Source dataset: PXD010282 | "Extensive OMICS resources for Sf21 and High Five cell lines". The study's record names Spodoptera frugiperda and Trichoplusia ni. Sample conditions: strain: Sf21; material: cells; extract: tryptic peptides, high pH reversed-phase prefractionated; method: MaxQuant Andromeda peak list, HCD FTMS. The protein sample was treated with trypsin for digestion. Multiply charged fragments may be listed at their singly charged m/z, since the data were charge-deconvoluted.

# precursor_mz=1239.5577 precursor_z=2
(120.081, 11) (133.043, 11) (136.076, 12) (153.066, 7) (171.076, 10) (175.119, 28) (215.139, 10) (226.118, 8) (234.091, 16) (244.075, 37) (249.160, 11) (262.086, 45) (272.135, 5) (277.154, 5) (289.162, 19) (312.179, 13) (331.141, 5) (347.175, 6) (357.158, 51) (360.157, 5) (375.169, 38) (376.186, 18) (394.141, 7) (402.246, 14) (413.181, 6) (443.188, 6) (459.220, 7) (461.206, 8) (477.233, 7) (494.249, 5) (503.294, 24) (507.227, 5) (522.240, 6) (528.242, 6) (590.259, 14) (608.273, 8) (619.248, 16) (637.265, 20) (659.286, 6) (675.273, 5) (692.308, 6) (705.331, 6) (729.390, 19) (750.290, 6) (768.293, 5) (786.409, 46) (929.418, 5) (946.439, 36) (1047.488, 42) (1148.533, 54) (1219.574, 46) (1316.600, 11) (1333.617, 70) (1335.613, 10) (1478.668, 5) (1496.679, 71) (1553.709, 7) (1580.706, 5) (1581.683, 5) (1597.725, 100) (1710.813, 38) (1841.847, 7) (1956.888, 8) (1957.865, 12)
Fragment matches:
m/z 175.119: y1
m/z 289.162: y2
m/z 402.246: y3
m/z 503.294: y4
m/z 729.390: y6
m/z 786.409: y7
m/z 946.439: y8
m/z 1047.488: y9
m/z 1148.533: y10
m/z 1219.574: y11
m/z 1333.617: y12
m/z 1496.679: y13
m/z 1597.725: y14
m/z 1710.813: y15
m/z 1841.847: y16
m/z 1956.888: y17
m/z 262.086: b2
m/z 375.169: b3
m/z 522.240: b4
m/z 637.265: b5
m/z 272.135: y2-17
m/z 929.418: y8-17
m/z 1316.600: y12-17
m/z 1478.668: y13-18
m/z 1580.706: y14-17
m/z 244.075: b2-18
m/z 357.158: b3-18
m/z 750.290: b6-18
m/z 133.043: a1
m/z 234.091: a2
m/z 347.175: a3
m/z 215.139: internal TL
m/z 360.157: internal DML
m/z 376.186: internal LFD
m/z 394.141: internal FDM
m/z 461.206: internal DMLT
m/z 477.233: internal TLFD
m/z 507.227: internal LFDM
m/z 120.081: immonium F
m/z 136.076: immonium Y
Rank 1: C(cam)TLFDMLTYNATTC(cam)GPETLNR [almost certain, 99%]
Chemical formula: C104H164N28O36S3
Precursor mass error: -0.7 ppm
Share of listed intensity explained: 84%
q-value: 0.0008